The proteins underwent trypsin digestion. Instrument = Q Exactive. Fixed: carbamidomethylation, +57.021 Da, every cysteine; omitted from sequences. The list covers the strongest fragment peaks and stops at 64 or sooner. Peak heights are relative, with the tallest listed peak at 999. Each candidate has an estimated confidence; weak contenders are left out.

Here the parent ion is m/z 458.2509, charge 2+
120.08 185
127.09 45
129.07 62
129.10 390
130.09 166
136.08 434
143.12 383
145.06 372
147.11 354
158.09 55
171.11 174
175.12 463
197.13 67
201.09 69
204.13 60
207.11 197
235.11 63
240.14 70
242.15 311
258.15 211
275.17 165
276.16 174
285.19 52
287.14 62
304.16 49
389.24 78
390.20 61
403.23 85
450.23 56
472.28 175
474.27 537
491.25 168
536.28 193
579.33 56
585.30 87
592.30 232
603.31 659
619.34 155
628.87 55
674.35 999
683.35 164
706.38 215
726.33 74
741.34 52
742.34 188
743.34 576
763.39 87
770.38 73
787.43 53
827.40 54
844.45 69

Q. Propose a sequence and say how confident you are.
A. {"AGLAEAVER": "99%"}

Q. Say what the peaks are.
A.
674.35  y_6
603.31  y_5
474.27  y_4
175.12  y_1
242.15  b_3
585.30  y_5-H2O
403.23  y_3
844.45  y_8
287.14  y_2-NH3
129.07  b_2
158.09  y_1-NH3
787.43  y_7
304.16  y_2

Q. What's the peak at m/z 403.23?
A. m/z 403.23 is due to y_3, that is, the last 3 residues (VER), charge 1+.